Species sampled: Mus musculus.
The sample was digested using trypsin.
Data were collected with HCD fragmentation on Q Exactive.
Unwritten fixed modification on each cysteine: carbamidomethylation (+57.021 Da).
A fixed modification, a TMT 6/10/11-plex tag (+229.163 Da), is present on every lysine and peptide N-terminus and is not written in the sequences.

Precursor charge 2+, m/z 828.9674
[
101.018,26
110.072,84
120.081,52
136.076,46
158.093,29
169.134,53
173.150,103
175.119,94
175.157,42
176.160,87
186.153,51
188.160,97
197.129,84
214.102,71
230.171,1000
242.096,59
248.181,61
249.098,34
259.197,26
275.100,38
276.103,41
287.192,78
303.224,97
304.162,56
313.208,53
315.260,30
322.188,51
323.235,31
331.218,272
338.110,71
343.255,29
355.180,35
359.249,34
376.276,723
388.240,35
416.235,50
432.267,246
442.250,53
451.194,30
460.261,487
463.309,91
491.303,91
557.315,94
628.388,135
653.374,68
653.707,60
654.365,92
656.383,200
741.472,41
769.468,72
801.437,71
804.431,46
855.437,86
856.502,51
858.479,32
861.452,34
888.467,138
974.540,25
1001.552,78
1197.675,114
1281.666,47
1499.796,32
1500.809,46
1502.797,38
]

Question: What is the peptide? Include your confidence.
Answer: TEPVISFYDK
Confidence: 99%

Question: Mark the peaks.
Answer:
- imm F, 120.08
- imm Y, 136.08
- internal-PV-CO, 169.13
- internal-PV, 197.13
- whole tag, 230.17
- a1, 303.22
- b1, 331.22
- y1-NH3, 359.25
- y1, 376.28
- a2, 432.27
- b2-H2O, 442.25
- b2, 460.26
- y2, 491.30
- b3, 557.32
- a4, 628.39
- y3, 654.37
- b4, 656.38
- a5, 741.47
- b5, 769.47
- y4, 801.44
- b6, 856.50
- y5, 888.47
- y6, 1001.55
- y8, 1197.68
- b9, 1281.67

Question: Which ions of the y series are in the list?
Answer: y1, y2, y3, y4, y5, y6 and y8.

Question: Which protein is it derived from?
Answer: Adenylate kinase isoenzyme 1 (Ak1, Q9R0Y5), residues 157 to 166.

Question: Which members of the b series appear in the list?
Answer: b1, b2, b3, b4, b5, b6 and b9.